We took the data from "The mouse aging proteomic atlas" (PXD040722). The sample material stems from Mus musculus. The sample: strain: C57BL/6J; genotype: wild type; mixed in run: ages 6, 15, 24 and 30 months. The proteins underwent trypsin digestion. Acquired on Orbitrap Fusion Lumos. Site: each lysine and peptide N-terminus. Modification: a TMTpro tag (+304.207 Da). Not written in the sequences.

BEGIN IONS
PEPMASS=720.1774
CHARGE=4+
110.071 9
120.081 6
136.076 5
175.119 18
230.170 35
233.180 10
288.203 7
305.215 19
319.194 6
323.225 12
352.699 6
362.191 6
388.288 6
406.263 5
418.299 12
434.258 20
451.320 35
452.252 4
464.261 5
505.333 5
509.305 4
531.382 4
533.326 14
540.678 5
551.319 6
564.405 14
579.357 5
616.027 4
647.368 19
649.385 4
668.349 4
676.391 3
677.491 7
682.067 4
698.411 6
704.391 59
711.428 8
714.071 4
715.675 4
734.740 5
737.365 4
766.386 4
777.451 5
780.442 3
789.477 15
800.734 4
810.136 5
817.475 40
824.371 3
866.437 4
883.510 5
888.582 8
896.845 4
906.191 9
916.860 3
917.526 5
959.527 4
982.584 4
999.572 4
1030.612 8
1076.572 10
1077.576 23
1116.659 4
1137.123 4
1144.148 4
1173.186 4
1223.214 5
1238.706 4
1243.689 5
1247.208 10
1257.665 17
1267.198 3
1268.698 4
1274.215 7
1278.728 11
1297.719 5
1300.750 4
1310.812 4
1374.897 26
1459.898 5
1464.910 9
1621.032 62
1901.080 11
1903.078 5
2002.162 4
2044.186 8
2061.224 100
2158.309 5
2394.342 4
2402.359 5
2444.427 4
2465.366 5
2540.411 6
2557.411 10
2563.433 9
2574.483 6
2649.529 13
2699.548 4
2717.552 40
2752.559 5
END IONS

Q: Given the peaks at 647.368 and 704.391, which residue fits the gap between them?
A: That is a gap of 57.023, so it matches glycine (G) (residue mass 57.021).

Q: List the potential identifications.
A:
1. EVNGIPVEDKRPEEIIK - 99%

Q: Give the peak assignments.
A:
intact tag	305.215
a1	406.263
b1	434.258
y1	451.320
a2	505.333
b2	533.326
y2	564.405
y9^3	579.357
b11^3	616.027
b3	647.368
a4	676.391
y3	677.491
b4	704.391
precursor-H2O^4	715.675
a5	789.477
b5	817.475
y11^2	982.584
y15^2	1173.186
b9	1257.665
y8	1621.032
y12-NH3	2044.186
y12	2061.224
y16	2444.427

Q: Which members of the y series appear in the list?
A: y1, y2, y3, y8, y9, y11, y12, y15 and y16.

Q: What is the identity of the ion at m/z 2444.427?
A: Assignment for m/z 2444.427: y16, i.e. the last 16 residues (VNGIPVEDKRPEEIIK), charge 1+.